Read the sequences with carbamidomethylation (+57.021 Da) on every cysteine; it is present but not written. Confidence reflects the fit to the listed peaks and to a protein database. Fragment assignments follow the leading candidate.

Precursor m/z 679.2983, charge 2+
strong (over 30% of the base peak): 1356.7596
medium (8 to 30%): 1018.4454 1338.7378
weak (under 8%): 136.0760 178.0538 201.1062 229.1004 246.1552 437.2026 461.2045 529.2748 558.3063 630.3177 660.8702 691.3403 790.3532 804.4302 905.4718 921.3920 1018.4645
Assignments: {"246.1552": "y(2) +AR", "529.2748": "y(5) +GPE", "630.3177": "y(6) +T", "790.3532": "y(7) +C", "921.3920": "y(8) +M", "461.2045": "y(8)^2", "1018.4454": "y(9) +P", "437.2026": "b(4)"}
Possible sequences:
#1 [Gln->pyro-Glu]-QEVPMCTGPEAR	0.99
Mods: cyclisation to pyroglutamate on the N-terminus | Elemental formula: C55H88N16O20S2 | Theoretical neutral mass: 1356.5802 Da | Error: +1.3 ppm | Explained intensity: 19% | Bonds covered: 6 of 11 | Species: Homo sapiens | Order not fixed by the main ion series: Q1-V3, G8-E10, A11-R12

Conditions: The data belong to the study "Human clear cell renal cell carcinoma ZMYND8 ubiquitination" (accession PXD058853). This one is from Homo sapiens. Conditions of this sample: strain: HEK293T; material: cell lysate immunoprecipitate; genotype: overexpression of tagged ZMYND8, ubiquitin and SPOP. The proteins were cleaved with trypsin. Instrument for these spectra: LTQ Orbitrap Elite. Where isotope peaks gave a fragment's charge, it was converted to its singly charged m/z.